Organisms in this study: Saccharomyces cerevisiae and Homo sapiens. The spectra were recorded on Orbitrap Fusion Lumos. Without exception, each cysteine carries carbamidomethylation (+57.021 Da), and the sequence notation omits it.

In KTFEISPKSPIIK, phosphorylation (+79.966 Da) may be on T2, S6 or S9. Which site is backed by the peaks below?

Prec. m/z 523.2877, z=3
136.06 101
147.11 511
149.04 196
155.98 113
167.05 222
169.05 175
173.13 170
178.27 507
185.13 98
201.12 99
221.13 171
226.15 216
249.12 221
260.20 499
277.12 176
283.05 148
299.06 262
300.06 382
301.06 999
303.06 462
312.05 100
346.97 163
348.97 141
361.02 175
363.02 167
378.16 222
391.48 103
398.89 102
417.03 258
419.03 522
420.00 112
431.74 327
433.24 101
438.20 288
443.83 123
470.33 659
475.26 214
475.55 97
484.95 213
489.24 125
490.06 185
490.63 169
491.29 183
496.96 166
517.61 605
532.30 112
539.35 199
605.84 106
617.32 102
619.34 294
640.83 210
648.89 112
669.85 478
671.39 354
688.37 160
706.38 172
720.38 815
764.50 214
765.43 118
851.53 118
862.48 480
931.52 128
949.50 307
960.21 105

The modification is assigned to S9: KTFEISPKS(+79.97)PIIK. S9, not S6, is consistent with y7^2+ at 431.74, b6 at 706.38 and y7 at 862.48. Modification at S9 explains y7^2+ at 431.74, y11^2+ at 669.85 and y7 at 862.48; modification at T2 does not.

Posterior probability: 0.99
Fragment matches: y12^2+ at 720.38, y4 at 470.33, p-17^3+ at 517.61, y1 at 147.11, y2 at 260.20, y7 at 862.48, y11^2+ at 669.85, y12-98^2+ at 671.39, y7^2+ at 431.74, y8 at 949.50, b5 at 619.34, int(TFE) at 378.16, int(TF) at 249.12, int(PK) at 226.15, y8^2+ at 475.26, y7-98 at 764.50, y5-98 at 539.35, int(FE) at 277.12, b6 at 706.38, int(TF-28) at 221.13, int(IS-28) at 173.13, p-98^3+ at 490.63, b6-18 at 688.37, b8 at 931.52, b4-17 at 489.24, y6 at 765.43, y8-98 at 851.53, b11-98^2+ at 605.84, int(IS) at 201.12